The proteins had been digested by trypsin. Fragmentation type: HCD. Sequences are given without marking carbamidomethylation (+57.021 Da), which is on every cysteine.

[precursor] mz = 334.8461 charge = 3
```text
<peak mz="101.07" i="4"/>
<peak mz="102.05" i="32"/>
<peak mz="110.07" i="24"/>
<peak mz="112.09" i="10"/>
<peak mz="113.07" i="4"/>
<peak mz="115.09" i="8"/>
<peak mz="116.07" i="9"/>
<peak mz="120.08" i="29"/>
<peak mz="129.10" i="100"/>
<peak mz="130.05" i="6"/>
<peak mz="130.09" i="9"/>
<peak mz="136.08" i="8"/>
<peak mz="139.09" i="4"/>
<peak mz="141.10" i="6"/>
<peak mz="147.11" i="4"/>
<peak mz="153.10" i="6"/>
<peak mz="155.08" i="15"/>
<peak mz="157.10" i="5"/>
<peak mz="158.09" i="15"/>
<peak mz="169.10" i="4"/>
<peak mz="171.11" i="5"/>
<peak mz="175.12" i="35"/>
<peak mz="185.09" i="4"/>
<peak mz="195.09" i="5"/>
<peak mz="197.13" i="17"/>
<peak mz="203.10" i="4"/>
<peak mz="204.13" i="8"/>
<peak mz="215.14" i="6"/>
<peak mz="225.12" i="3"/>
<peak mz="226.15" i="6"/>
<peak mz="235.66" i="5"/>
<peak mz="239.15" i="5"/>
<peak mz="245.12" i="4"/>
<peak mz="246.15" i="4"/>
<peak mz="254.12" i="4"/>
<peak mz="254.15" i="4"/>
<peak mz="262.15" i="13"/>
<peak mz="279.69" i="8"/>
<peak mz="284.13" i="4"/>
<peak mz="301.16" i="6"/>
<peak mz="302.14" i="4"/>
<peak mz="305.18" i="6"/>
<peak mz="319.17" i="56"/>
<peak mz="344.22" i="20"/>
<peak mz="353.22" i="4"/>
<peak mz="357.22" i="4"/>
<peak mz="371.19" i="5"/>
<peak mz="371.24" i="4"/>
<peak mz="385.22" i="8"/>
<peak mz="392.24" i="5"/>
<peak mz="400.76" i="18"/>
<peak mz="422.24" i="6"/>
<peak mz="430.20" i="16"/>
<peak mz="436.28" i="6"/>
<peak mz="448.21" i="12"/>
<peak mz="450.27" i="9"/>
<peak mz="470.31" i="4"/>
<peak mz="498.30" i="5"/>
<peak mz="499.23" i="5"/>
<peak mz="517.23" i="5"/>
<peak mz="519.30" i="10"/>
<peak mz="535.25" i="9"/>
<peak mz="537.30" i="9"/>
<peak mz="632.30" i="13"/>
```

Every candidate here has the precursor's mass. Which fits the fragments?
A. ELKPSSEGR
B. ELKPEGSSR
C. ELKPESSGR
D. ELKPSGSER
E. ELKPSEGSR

Answer E: ELKPSEGSR.

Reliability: high, 99%
Ion assignments:
| m/z | ion |
|---|---|
| 102.05 | a1+ |
| 112.09 | imm R-NH3 |
| 158.09 | y1-NH3+ |
| 175.12 | y1+ |
| 215.14 | a2+ |
| 245.12 | y2-NH3+ |
| 262.15 | y2+ |
| 301.16 | y3-H2O+ |
| 302.14 | y3-NH3+ |
| 319.17 | y3+ |
| 353.22 | b3-H2O+ |
| 371.19 | b7++ |
| 430.20 | y4-H2O+ |
| 448.21 | y4+ |
| 450.27 | b4-H2O+ |
| 517.23 | y5-H2O+ |
| 535.25 | y5+ |
| 537.30 | b5-H2O+ |
| 632.30 | y6+ |